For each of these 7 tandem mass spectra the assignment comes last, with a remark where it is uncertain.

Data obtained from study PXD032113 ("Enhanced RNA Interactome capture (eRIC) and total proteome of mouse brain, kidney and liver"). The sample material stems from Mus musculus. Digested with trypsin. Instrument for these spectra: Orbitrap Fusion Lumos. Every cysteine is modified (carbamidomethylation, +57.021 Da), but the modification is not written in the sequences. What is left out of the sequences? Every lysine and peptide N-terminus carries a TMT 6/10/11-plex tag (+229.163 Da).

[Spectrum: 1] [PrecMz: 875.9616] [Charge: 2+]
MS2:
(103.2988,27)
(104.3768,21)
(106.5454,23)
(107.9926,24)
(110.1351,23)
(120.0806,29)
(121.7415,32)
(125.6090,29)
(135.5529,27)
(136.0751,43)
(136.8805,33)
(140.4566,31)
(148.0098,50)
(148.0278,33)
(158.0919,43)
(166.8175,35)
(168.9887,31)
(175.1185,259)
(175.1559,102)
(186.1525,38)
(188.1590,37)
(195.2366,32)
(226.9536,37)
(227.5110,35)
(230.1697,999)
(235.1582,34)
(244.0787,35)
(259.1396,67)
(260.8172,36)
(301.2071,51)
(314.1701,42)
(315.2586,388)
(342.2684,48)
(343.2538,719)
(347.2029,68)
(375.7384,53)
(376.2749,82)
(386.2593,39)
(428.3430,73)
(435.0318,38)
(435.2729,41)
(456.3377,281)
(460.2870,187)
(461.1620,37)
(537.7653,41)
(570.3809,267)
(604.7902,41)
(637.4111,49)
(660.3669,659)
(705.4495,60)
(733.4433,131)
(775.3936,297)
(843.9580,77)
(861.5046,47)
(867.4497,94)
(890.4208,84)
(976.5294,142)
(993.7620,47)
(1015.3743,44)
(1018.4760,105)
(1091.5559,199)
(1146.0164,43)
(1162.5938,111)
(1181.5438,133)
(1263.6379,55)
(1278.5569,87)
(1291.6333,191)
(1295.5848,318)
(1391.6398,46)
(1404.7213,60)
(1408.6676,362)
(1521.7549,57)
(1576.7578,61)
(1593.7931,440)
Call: LINYQDDAELATR (confidence 0.99)
Calculated mass: 1749.9100 Da | Explained intensity: 76% | Bonds covered: 11 of 12
Fragment matches:
* 136.0751 = Imm-Y
* 158.0919 = y1-NH3
* 175.1185 = y1
* 230.1697 = whole tag
* 259.1396 = y2-NH3
* 314.1701 = internal AEL
* 315.2586 = a1
* 343.2538 = b1
* 347.2029 = y3
* 428.3430 = a2
* 456.3377 = b2
* 460.2870 = y4
* 570.3809 = b3
* 660.3669 = y6
* 705.4495 = a4
* 733.4433 = b4
* 775.3936 = y7
* 861.5046 = b5
* 867.4497 = precursor-NH3²⁺
* 890.4208 = y8
* 976.5294 = b6
* 1018.4760 = y9
* 1091.5559 = b7
* 1162.5938 = b8
* 1181.5438 = y10
* 1263.6379 = a9
* 1278.5569 = y11-NH3
* 1291.6333 = b9
* 1295.5848 = y11
* 1391.6398 = y12-NH3
* 1404.7213 = b10
* 1408.6676 = y12

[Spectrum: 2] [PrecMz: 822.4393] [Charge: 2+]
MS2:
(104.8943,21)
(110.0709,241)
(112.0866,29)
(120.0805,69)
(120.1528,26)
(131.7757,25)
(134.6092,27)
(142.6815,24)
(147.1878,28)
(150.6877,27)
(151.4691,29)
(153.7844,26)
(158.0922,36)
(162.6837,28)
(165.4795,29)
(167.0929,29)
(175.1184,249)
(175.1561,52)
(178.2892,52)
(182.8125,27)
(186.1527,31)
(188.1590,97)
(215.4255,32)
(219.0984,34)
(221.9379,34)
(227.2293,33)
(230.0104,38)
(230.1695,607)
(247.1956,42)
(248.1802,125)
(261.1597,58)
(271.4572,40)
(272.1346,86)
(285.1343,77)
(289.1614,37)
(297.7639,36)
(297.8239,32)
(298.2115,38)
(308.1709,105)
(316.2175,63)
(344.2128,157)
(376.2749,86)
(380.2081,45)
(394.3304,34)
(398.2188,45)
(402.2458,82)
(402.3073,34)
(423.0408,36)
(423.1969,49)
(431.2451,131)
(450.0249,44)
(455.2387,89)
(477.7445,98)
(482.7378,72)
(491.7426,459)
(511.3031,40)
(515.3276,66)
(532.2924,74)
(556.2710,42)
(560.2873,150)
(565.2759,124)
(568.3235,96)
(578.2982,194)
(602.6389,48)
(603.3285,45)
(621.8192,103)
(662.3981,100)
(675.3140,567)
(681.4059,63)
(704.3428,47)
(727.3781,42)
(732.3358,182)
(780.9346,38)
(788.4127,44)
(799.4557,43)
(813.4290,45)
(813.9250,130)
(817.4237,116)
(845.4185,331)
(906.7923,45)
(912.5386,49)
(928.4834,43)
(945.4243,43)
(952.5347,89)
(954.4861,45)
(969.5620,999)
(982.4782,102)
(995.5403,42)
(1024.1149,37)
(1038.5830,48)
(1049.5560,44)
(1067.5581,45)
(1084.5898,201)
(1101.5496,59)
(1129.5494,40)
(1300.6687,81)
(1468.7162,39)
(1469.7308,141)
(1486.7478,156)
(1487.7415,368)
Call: NSEN[+0.9840]GIHFLLNR (confidence 0.99)
Calculated mass: 1642.8630 Da | Explained intensity: 69% | Bonds covered: 11 of 11 | Protein match: G-rich sequence factor 1 (Grsf1, Q8C5Q4)
Fragment matches:
* 110.0709 = Imm-H
* 112.0866 = Imm-R-NH3
* 120.0805 = Imm-F
* 158.0922 = y1-NH3
* 175.1184 = y1
* 230.1695 = whole tag
* 261.1597 = internal FL
* 272.1346 = y2-NH3
* 285.1343 = internal HF
* 289.1614 = y2
* 308.1709 = internal GIH
* 316.2175 = a1
* 344.2128 = b1
* 398.2188 = internal IHF
* 402.2458 = y3
* 423.1969 = internal N[+0.9840]GIH
* 431.2451 = b2
* 455.2387 = internal GIHF
* 482.7378 = b7-H2O²⁺
* 491.7426 = b7²⁺
* 511.3031 = internal IHFL
* 515.3276 = y4
* 532.2924 = a3
* 556.2710 = b8-H2O²⁺
* 560.2873 = b3
* 565.2759 = b8²⁺
* 621.8192 = b9²⁺
* 662.3981 = y5
* 675.3140 = b4
* 704.3428 = a5
* 732.3358 = b5
* 799.4557 = y6
* 813.4290 = precursor-H2O²⁺
* 813.9250 = precursor-NH3²⁺
* 817.4237 = a6
* 845.4185 = b6
* 912.5386 = y7
* 952.5347 = y8-NH3
* 954.4861 = a7
* 969.5620 = y8
* 982.4782 = b7
* 1067.5581 = y9-NH3
* 1084.5898 = y9
* 1101.5496 = a8
* 1129.5494 = b8
* 1300.6687 = y11

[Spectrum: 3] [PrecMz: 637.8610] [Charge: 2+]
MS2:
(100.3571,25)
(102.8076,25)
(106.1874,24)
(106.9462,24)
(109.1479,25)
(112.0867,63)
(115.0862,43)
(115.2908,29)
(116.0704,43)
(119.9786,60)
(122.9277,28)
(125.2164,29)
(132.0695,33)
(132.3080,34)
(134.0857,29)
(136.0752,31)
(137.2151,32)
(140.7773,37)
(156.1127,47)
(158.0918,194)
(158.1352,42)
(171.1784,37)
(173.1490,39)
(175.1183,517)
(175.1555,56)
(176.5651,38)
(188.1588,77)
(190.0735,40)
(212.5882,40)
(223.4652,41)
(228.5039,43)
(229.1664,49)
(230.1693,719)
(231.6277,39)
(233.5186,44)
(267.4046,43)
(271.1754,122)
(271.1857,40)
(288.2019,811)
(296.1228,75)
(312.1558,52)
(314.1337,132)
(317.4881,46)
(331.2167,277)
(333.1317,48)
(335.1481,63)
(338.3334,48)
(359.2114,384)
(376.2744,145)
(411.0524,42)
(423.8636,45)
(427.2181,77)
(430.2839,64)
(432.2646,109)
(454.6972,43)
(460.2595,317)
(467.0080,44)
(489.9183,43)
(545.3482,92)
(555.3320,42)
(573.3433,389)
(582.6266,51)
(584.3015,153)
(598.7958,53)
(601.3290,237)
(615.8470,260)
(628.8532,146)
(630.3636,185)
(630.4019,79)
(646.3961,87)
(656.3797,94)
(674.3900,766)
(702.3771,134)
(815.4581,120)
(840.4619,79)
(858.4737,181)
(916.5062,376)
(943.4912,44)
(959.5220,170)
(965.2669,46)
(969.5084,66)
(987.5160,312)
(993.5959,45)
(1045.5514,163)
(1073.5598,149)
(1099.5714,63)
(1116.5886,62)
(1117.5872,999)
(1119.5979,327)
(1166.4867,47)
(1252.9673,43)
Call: ETLTP[+15.9949]AELR (confidence 0.75)
Fragment matches:
* 112.0867 = Imm-R-NH3
* 158.0918 = y1-NH3
* 175.1183 = y1
* 230.1693 = whole tag
* 271.1754 = y2-NH3
* 288.2019 = y2
* 296.1228 = internal P[+15.9949]AE-H2O
* 314.1337 = internal P[+15.9949]AE
* 331.2167 = a1
* 359.2114 = b1
* 427.2181 = internal P[+15.9949]AEL
* 432.2646 = a2
* 460.2595 = b2
* 545.3482 = a3
* 555.3320 = b3-H2O
* 573.3433 = b3
* 584.3015 = y5-NH3
* 601.3290 = y5
* 628.8532 = precursor-H2O²⁺
* 646.3961 = a4
* 656.3797 = b4-H2O
* 674.3900 = b4
* 702.3771 = y6
* 815.4581 = y7
* 840.4619 = b6-H2O
* 858.4737 = b6
* 916.5062 = y8
* 959.5220 = a7
* 969.5084 = b7-H2O
* 987.5160 = b7

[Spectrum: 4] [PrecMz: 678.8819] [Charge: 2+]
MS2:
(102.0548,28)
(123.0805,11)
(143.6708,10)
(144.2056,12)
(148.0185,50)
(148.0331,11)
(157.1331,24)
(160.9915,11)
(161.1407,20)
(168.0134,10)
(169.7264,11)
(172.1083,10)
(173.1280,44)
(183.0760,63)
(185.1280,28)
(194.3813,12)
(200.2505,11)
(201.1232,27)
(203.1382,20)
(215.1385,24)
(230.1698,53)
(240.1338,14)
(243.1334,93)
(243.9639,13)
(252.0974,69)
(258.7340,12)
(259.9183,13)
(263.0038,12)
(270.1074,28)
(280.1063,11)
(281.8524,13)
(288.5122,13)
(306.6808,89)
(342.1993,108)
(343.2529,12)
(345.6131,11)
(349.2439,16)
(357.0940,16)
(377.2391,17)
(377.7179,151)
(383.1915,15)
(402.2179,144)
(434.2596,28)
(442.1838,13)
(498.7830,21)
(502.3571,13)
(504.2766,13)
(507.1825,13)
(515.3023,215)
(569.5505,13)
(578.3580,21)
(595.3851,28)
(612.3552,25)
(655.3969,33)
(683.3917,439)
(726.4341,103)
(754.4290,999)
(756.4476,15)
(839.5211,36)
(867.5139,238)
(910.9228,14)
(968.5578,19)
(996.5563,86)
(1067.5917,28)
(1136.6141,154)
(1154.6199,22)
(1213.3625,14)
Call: GDLPAALEASIA (confidence 0.99)
Calculated mass: 1355.7499 Da | Explained intensity: 72% | Bonds covered: 9 of 11 | Protein match: Leucine-rich PPR motif-containing protein, mitochondrial (Lrpprc, Q6PB66)
Fragment matches:
* 102.0548 = Imm-E
* 173.1280 = internal SI-CO
* 185.1280 = y2-H2O
* 201.1232 = internal SI
* 203.1382 = y2
* 215.1385 = internal LE-CO
* 230.1698 = whole tag
* 240.1338 = internal PAA
* 243.1334 = internal LE
* 402.2179 = b2
* 515.3023 = b3
* 612.3552 = b4
* 655.3969 = a5
* 683.3917 = b5
* 726.4341 = a6
* 754.4290 = b6
* 839.5211 = a7
* 867.5139 = b7
* 968.5578 = a8
* 996.5563 = b8
* 1067.5917 = b9
* 1136.6141 = b10-H2O
* 1154.6199 = b10

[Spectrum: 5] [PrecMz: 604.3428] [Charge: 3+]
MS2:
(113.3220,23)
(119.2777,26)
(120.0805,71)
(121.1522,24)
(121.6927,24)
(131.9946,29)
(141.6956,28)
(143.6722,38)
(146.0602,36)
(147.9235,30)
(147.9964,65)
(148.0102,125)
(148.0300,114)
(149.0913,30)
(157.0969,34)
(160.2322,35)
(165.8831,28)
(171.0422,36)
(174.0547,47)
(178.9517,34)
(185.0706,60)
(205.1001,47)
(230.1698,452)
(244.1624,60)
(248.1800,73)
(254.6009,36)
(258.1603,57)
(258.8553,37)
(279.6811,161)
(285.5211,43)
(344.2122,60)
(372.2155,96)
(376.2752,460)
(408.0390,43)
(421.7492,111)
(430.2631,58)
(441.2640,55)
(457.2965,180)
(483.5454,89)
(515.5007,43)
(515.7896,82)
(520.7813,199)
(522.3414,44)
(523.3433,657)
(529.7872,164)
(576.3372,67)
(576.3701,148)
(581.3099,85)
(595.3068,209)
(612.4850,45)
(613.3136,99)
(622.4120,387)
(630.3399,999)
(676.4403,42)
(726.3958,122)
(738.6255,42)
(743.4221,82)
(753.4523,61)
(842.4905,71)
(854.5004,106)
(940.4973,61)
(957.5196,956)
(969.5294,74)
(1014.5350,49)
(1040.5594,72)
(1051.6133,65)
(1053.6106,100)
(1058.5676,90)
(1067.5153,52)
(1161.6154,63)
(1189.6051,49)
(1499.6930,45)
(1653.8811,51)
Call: REDIVDTMVFK (confidence 0.99)
Calculated mass: 1810.0065 Da | Explained intensity: 68% | Bonds covered: 9 of 10 | Protein match: Ataxin-2-like protein (Atxn2l, Q7TQH0)
Fragment matches:
* 120.0805 = Imm-F
* 230.1698 = whole tag
* 258.1603 = b2²⁺
* 372.2155 = b4²⁺
* 376.2752 = y1
* 421.7492 = b5²⁺
* 520.7813 = b7-H2O²⁺
* 523.3433 = y2
* 529.7872 = b7²⁺
* 595.3068 = b8²⁺
* 613.3136 = b3-NH3
* 622.4120 = y3
* 630.3399 = b3
* 726.3958 = b4-NH3
* 743.4221 = b4
* 753.4523 = y4
* 842.4905 = b5
* 854.5004 = y5
* 940.4973 = b6-NH3
* 957.5196 = b6
* 969.5294 = y6
* 1040.5594 = b7-H2O
* 1058.5676 = b7
* 1161.6154 = a8
* 1189.6051 = b8

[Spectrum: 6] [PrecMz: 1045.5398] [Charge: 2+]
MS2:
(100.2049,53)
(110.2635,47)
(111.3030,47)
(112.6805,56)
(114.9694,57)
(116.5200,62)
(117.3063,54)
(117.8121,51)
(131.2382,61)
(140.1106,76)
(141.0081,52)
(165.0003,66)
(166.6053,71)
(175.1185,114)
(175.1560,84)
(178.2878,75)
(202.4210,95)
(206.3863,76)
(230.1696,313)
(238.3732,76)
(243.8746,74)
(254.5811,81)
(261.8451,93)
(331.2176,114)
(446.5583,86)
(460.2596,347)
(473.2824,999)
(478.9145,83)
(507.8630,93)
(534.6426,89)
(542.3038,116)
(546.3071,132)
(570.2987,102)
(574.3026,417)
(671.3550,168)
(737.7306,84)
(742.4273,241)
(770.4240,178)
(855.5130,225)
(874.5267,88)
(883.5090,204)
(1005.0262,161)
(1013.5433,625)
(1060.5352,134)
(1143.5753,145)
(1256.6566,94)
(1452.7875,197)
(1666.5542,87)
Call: TENPVIM[+15.9949]GLSSQN[+0.9840]GQLR (confidence 0.85)
Calculated mass: 2089.0677 Da | Explained intensity: 66% | Bonds covered: 9 of 16 | Protein match: Probable ATP-dependent RNA helicase DDX6 (Ddx6, P54823)
Fragment matches:
* 175.1185 = y1
* 230.1696 = whole tag
* 331.2176 = b1
* 460.2596 = b2
* 473.2824 = y4
* 546.3071 = a3
* 574.3026 = b3
* 671.3550 = b4
* 742.4273 = a5
* 770.4240 = b5
* 855.5130 = a6
* 883.5090 = b6
* 1013.5433 = precursor-CH4SO²⁺
* 1060.5352 = y10
* 1143.5753 = y11-CH4SO
* 1256.6566 = y12-CH4SO
* 1452.7875 = y14-CH4SO

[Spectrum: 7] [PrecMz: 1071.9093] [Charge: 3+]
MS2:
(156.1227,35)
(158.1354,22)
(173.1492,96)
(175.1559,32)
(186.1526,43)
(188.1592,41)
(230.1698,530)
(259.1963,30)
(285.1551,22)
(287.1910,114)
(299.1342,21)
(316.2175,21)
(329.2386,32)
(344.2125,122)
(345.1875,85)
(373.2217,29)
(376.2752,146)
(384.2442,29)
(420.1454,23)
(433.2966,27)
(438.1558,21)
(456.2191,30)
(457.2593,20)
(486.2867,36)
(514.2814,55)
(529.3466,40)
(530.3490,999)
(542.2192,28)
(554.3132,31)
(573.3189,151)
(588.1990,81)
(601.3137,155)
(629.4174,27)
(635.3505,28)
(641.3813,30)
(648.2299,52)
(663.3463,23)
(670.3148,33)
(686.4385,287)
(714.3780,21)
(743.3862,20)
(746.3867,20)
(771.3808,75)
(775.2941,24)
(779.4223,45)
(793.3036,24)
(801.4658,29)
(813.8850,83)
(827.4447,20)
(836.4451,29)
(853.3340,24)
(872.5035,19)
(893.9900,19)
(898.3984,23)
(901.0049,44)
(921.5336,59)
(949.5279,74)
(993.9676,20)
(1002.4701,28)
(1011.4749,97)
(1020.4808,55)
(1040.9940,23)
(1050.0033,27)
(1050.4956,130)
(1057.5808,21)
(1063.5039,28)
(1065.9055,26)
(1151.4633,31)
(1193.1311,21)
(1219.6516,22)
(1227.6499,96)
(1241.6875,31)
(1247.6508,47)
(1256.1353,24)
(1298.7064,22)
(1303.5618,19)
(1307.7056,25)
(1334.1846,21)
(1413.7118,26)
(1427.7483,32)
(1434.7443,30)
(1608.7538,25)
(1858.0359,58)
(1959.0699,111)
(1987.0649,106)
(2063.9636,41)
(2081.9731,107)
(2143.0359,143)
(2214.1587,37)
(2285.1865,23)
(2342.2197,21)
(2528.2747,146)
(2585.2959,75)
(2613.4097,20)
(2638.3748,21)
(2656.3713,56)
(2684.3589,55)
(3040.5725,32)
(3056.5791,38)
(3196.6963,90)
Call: no confident match